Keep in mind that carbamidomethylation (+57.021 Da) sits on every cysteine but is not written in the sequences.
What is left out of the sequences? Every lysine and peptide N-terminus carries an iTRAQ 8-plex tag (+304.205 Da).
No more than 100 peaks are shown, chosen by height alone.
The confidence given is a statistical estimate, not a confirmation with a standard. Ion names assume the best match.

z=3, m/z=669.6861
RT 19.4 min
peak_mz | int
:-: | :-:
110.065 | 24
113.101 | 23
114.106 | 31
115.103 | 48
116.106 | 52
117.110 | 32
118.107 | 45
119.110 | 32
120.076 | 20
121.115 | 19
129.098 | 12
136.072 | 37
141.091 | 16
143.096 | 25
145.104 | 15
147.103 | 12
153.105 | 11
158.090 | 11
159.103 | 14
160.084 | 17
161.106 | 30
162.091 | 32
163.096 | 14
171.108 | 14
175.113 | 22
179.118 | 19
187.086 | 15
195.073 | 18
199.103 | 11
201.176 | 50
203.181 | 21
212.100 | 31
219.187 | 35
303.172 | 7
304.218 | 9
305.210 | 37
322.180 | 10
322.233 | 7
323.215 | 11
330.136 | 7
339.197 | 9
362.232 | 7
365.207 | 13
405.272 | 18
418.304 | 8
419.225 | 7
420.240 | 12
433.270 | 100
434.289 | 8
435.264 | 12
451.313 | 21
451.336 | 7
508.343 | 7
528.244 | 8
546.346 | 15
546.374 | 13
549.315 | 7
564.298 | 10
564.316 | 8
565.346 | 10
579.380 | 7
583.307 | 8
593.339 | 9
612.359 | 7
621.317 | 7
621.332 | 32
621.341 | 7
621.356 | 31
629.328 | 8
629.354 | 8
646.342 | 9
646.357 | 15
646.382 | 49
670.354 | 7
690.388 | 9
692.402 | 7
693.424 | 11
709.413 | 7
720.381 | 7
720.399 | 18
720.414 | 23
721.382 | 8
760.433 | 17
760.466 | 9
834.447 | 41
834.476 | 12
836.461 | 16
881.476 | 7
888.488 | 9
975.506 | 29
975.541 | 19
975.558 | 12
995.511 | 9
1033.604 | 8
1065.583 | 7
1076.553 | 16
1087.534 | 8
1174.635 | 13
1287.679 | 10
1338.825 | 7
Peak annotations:
435.264	y3 +LFR
549.315	y4 +N
646.357	y5 +P
975.506	y8 +SQN
1076.553	y9 +T
433.270	b1 +Q
564.316	b2 +M
621.332	b3 +G
720.399	b4 +V
834.447	b5 +N
158.090	y1-NH3
629.328	y5-NH3
405.272	a1
593.339	a3
692.402	a4
528.244	int. PTSQN
305.210	tag ion
114.106	tag reporter
115.103	tag reporter
116.106	tag reporter
117.110	tag reporter
118.107	tag reporter
119.110	tag reporter
121.115	tag reporter
Best candidate: QMGVNPTSQNPNLFR [0.99]
Mods: only the fixed ones
Precursor mass error: +2.7 ppm
Backbone bonds with an ion: 10 of 14
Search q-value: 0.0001
Protein: AP-4 complex subunit epsilon (Ahy_Scaffold1g107287, A0A444WV44)
Species: Arachis hypogaea
Precursor neutral mass: 2006.036 Da

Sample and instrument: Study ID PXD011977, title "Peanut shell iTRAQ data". The origin of the sample is Arachis hypogaea. Recorded for this sample: run type: fraction series; material: shell; extract: high-pH reversed-phase peptide fraction; itraq channels: mixed treatment conditions. Proteins were subjected to digestion with trypsin. For these measurements the instrument was TripleTOF 5600.